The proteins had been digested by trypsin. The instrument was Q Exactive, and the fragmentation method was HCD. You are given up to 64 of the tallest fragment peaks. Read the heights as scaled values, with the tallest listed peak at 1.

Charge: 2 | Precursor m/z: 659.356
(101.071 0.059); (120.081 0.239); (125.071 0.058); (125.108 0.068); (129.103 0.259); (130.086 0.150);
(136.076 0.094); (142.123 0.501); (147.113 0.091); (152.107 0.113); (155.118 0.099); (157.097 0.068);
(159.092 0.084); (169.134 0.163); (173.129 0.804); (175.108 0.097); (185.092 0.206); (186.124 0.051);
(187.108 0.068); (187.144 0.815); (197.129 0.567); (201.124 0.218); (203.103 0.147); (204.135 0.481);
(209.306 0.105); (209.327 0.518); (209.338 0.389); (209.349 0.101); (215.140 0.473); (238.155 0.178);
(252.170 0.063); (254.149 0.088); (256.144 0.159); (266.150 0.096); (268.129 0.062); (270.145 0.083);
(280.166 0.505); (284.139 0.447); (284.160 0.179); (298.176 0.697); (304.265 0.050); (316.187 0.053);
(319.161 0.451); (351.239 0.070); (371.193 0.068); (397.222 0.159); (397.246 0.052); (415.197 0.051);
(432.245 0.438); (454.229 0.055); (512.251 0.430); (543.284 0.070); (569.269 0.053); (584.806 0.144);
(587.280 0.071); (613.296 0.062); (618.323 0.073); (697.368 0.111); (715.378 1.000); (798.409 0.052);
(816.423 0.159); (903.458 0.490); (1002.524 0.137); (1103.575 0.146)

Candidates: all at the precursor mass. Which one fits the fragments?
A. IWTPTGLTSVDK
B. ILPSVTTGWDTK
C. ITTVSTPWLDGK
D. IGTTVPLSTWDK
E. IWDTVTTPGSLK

C = ITTVSTPWLDGK. For the b and y ions, the match counts are 1 for A, 2 for B, 12 for C, 1 for D and 2 for E.

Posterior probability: 99%
Peak identities: 129.103 y(1)-H2O; 130.086 y(1)-NH3; 147.113 y(1); 159.092 W immonium; 173.129 int. TV-CO; 175.108 int. TT-CO; 185.092 int. TT-H2O; 186.124 y(2)-H2O; 187.108 y(2)-NH3; 187.144 a(2); 197.129 b(2)-H2O; 201.124 int. TV; 203.103 int. TT; 204.135 y(2); 215.140 b(2); 256.144 int. PW-CO; 284.139 int. PW; 298.176 b(3)-H2O; 316.187 b(3); 319.161 y(3); 397.222 int. PWL; 397.246 b(4)-H2O; 415.197 int. WLD; 432.245 y(4); 512.251 int. PWLD; 543.284 y(10)-H2O^2; 569.269 int. PWLDG; 618.323 y(5); 697.368 y(6)-H2O; 715.378 y(6); 798.409 y(7)-H2O; 816.423 y(7); 903.458 y(8); 1002.524 y(9); 1103.575 y(10)